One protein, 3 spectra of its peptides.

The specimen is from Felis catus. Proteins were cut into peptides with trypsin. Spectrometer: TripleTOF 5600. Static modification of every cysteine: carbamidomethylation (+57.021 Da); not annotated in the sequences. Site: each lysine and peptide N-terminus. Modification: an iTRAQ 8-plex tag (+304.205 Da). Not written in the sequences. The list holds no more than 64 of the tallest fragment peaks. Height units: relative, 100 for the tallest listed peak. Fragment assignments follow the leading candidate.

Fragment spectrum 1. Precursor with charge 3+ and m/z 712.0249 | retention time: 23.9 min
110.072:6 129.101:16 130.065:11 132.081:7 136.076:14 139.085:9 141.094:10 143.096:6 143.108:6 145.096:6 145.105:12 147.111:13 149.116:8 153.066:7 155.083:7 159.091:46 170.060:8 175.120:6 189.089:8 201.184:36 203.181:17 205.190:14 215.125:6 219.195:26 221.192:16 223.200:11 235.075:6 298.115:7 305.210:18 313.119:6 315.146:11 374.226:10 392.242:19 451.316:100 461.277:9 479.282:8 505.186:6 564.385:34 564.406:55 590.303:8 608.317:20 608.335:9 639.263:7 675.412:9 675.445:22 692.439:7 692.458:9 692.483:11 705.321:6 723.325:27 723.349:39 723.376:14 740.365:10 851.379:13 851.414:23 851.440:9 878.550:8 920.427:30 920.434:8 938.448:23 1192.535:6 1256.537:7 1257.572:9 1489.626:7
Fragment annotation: y1 = 451.316, y2 = 564.406, y3 = 692.458, y4 = 878.550, b1 = 392.242, b2 = 479.282, b3 = 608.317, b4 = 723.349, b5 = 851.414, b6 = 938.448, b9 = 1256.537, y3-NH3 = 675.445, b3-H2O = 590.303, b6-H2O = 920.427, b9-CH4SO = 1192.535, internal-SM(ox) = 235.075, internal-WQ = 315.146, internal-M(ox)GNW = 505.186, imm W = 159.091
Assignment: SSEDQSM(ox)GNWQIK
Probability correct: 99%

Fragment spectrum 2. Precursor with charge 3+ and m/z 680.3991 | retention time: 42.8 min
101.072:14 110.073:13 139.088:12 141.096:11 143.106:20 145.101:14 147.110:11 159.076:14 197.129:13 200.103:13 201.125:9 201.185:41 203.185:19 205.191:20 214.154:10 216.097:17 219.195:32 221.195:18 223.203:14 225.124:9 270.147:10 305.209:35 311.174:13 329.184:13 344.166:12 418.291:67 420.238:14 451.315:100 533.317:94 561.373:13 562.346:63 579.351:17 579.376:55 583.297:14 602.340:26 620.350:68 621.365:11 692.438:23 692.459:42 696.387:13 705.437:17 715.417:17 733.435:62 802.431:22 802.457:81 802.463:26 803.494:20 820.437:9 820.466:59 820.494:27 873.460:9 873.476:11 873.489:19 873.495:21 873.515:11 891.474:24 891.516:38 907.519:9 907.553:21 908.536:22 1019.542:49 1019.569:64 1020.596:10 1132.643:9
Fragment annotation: y1 = 451.315, y2 = 579.376, y3 = 692.459, y5 = 907.553, b1 = 418.291, b2 = 533.317, b3 = 620.350, b4 = 733.435, b5 = 820.466, b6 = 891.516, b7 = 1019.569, b8 = 1132.643, y2-NH3 = 562.346, y4-NH3 = 803.494, y12-H2O++ = 802.457, b3-H2O = 602.340, b4-H2O = 715.417, b5-H2O = 802.463, b6-H2O = 873.495, a4 = 705.437, internal-SA = 159.076, internal-AQ = 200.103, internal-SQ = 216.097, cleaved tag = 305.209
Assignment: IDSLSAQLSQLQK
Probability correct: 99%

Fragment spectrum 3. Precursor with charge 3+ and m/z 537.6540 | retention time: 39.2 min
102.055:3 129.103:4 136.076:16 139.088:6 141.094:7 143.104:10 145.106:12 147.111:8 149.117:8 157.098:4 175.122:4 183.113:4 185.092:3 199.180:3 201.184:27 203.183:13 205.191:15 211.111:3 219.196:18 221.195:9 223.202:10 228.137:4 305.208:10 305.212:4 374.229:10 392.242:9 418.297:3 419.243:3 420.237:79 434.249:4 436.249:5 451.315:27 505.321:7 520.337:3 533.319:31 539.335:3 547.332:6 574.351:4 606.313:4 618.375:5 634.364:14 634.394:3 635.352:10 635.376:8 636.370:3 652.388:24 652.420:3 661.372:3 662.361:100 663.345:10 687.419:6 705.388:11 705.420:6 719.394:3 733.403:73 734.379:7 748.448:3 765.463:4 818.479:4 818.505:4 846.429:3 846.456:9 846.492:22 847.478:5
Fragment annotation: y1 = 451.315, y3 = 652.388, b1 = 420.237, b2 = 533.319, b3 = 662.361, b4 = 733.403, y2-H2O = 520.337, y4-NH3 = 748.448, a1 = 392.242, a2 = 505.321, a3 = 634.364, imm E = 102.055, cleaved tag = 305.212
Assignment: DLEALLNSK
Probability correct: 99%

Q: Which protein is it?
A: Lamin A/C (LMNA, A0ABI7X951).

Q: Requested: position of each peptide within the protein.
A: DLEALLNSK (136-144), IDSLSAQLSQLQK (299-311), SSEDQSMGNWQIK (458-470).

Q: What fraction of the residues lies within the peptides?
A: That is 35 of 767 residues, so 5%.